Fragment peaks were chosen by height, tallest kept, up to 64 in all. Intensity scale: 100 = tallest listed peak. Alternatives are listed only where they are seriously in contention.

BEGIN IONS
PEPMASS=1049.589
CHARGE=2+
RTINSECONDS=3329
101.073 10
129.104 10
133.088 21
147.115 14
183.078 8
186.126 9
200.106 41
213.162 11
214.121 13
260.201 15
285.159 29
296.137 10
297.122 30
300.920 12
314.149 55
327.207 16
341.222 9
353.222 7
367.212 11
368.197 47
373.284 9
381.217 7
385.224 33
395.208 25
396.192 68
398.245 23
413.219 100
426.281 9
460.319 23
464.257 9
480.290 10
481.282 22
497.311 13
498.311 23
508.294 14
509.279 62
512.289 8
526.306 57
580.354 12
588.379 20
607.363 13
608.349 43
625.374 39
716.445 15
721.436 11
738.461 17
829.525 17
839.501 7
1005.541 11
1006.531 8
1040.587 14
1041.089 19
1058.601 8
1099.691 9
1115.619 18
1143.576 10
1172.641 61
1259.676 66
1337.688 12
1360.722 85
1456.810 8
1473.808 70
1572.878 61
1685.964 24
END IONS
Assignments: 147.115 is y(1), 260.201 is y(2), 373.284 is y(3), 460.319 is y(4), 588.379 is y(5), 716.445 is y(6), 829.525 is y(7), 1058.601 is y(9), 1115.619 is y(10), 1172.641 is y(11), 1259.676 is y(12), 1360.722 is y(13), 1473.808 is y(14), 1572.878 is y(15), 1685.964 is y(16), 200.106 is b(2), 314.149 is b(3), 413.219 is b(4), 526.306 is b(5), 625.374 is b(6), 738.461 is b(7), 839.501 is b(8), 1040.587 is b(11), 129.104 is y(1)-H2O, 183.078 is b(2)-NH3, 296.137 is b(3)-H2O, 297.122 is b(3)-NH3, 395.208 is b(4)-H2O, 396.192 is b(4)-NH3, 508.294 is b(5)-H2O, 509.279 is b(5)-NH3, 607.363 is b(6)-H2O, 608.349 is b(6)-NH3, 721.436 is b(7)-NH3, 101.073 is a(1), 385.224 is a(4), 498.311 is a(5), 186.126 is internal NV-CO, 213.162 is internal VI, 214.121 is internal NV, 285.159 is internal ANV, 327.207 is internal NVI, 398.245 is internal ANVI
Plausible peptides:
- QANVIVLTSGGNDLQQSLLK (0.99)
PTMs: none | Chemical formula: C90H156N26O31 | Calculated mass: 2097.1430 Da | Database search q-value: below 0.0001 | Measured neutral mass: 2097.163 Da

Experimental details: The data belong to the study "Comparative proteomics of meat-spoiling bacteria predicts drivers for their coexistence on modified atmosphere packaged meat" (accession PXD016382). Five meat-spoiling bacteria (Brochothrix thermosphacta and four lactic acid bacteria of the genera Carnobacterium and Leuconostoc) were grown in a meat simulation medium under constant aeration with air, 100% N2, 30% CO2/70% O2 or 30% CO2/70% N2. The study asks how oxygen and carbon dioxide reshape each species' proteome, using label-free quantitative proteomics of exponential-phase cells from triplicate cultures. Proteolysis: trypsin. Mass spectrometer: Q Exactive HF-X. Fragmentation method: HCD.